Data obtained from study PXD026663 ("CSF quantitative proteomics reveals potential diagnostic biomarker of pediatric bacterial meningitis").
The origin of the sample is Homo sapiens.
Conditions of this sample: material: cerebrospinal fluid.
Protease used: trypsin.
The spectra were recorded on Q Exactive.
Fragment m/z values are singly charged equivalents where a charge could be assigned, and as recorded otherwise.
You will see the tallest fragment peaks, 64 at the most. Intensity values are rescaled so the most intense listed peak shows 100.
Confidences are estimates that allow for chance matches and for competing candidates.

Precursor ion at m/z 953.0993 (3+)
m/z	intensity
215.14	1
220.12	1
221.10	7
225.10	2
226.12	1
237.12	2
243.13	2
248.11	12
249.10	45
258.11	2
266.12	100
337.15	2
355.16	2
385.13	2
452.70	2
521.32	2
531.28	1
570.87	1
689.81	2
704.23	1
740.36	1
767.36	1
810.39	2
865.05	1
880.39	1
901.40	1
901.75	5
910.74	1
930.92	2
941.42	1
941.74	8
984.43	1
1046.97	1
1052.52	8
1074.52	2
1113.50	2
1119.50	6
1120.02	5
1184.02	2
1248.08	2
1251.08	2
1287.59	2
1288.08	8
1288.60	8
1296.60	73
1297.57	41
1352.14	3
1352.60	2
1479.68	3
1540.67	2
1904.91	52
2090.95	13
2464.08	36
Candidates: {"HQPQEFPTYVEPTNDEIC[+57.0215]EAFRK plus a sodium ion in place of a proton (+21.982 Da), site not determined": "possible, 40%"}
Measured neutral mass: 2856.276 Da
Explained peaks: internal EI-CO (215.14), internal QP (226.12), internal EI (243.13), b2-H2O (248.11), b2-NH3 (249.10), internal QE (258.11), b2 (266.12), internal PQE-H2O (337.15), internal PQE (355.16), y4 (521.32), b11^2 (689.81), y12^2 (740.36), b6 (767.36), y6 (810.39), y8 (1052.52), y18^2 (1119.50), y19^2 (1184.02), y20^2 (1248.08), y21-H2O^2 (1287.59), y21-NH3^2 (1288.08), y21^2 (1296.60), y12 (1479.68), y17 (2090.95)